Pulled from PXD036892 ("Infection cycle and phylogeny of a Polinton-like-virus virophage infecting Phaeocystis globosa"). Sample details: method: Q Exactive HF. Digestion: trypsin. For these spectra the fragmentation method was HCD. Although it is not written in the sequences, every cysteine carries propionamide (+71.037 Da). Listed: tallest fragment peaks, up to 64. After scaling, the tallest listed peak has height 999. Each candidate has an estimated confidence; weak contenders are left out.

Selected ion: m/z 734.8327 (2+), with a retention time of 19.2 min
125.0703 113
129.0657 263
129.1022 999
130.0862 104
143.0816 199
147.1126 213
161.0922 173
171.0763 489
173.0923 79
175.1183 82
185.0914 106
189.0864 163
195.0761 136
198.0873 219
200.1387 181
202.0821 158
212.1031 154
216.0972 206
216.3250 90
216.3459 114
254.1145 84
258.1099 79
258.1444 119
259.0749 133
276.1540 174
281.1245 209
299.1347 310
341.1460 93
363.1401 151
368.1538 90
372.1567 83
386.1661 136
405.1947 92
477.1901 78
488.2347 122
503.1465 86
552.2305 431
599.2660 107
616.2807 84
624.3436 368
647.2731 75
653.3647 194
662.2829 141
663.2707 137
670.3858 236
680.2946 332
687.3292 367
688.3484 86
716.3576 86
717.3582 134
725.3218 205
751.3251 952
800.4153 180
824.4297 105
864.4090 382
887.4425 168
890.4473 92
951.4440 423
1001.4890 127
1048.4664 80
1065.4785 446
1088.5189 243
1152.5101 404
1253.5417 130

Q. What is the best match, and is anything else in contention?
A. GASTSNSLAQM[Oxidation]EEK
How sure: 99%

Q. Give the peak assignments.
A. 147.1126 y1, 276.1540 y2, 405.1947 y3, 552.2305 y4, 680.2946 y5, 751.3251 y6, 864.4090 y7, 951.4440 y8, 1065.4785 y9, 1152.5101 y10, 129.0657 b2, 216.0972 b3, 129.1022 y1-H2O, 130.0862 y1-NH3, 258.1444 y2-H2O, 488.2347 y4-CH4SO, 662.2829 y5-H2O, 663.2707 y5-NH3, 687.3292 y6-CH4SO, 800.4153 y7-CH4SO, 887.4425 y8-CH4SO, 1001.4890 y9-CH4SO, 1048.4664 y9-NH3, 1088.5189 y10-CH4SO, 198.0873 b3-H2O, 299.1347 b4-H2O, 386.1661 b5-H2O, 161.0922 int(ST-CO), 171.0763 int(ST-H2O), 189.0864 int(ST), 202.0821 int(SN)

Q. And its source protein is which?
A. Uncharacterized protein (PANT1444_LOCUS11001, A0A7S0HQF5, Phaeocystis antarctica), residues 398 to 411.

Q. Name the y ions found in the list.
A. y1, y2, y3, y4, y5, y6, y7, y8, y9 and y10.

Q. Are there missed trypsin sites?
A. Zero.